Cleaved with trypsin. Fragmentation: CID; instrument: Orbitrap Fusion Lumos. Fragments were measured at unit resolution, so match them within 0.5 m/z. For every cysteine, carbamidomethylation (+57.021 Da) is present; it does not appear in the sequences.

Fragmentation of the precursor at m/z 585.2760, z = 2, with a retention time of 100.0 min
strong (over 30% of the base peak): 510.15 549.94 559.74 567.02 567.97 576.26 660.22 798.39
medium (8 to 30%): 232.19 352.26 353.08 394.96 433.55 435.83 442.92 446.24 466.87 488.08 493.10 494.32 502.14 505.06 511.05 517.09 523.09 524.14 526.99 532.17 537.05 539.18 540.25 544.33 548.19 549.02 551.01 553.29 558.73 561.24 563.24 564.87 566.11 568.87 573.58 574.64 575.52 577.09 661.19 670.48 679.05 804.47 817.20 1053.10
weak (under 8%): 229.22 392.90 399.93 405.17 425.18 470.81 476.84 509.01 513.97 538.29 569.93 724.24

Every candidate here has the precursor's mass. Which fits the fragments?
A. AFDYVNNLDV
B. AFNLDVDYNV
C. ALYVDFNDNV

AFNLDVDYNV (B). Matched fragment ions of the b and y series: 1 for A, 7 for B and 1 for C.

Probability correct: 98%
Annotation: 232.19 is y2+, 394.96 is y3+, 446.24 is b4+, 493.10 is y4-NH3+, 510.15 is y4+, 511.05 is y4+ 13C, 561.24 is b5+, 576.26 is precursor-H2O++, 660.22 is b6+, 661.19 is b6+ 13C, 724.24 is y6+